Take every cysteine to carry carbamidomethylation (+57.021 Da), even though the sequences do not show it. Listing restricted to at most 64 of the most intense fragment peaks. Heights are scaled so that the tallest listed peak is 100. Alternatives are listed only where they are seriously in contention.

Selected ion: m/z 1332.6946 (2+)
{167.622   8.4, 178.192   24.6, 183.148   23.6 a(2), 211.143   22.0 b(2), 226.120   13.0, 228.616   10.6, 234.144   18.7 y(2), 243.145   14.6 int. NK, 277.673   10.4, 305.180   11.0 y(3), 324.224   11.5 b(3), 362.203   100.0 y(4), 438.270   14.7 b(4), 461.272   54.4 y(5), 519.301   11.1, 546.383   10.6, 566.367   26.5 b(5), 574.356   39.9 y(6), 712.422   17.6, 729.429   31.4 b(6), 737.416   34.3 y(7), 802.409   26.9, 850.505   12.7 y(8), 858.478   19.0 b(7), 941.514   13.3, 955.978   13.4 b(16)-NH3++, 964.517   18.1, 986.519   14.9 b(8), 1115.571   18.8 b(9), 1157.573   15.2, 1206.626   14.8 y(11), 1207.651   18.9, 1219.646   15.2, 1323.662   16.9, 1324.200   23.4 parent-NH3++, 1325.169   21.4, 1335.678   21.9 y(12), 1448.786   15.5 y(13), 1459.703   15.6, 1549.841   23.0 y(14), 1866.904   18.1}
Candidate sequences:
1. PLLNKYEQETLENQNLYLVGASK, probability 0.99
PTMs: none; Calculated monoisotopic mass: 2663.3806 Da; Precursor mass error: -2.3 ppm; Share of listed intensity explained: 67%; Protein's organism: Homo sapiens; Precursor neutral mass: 2663.375 Da; Order taken from the database: P1-L2, N13-N15, S22-K23

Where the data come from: Origin (species): Homo sapiens. Recorded for this sample: material: retinal pigment epithelium, organelle-enriched fraction; clinical group: no AMD (Minnesota Grading System stage 1). Proteolysis was carried out with trypsin. The instrument used was Orbitrap Fusion Lumos.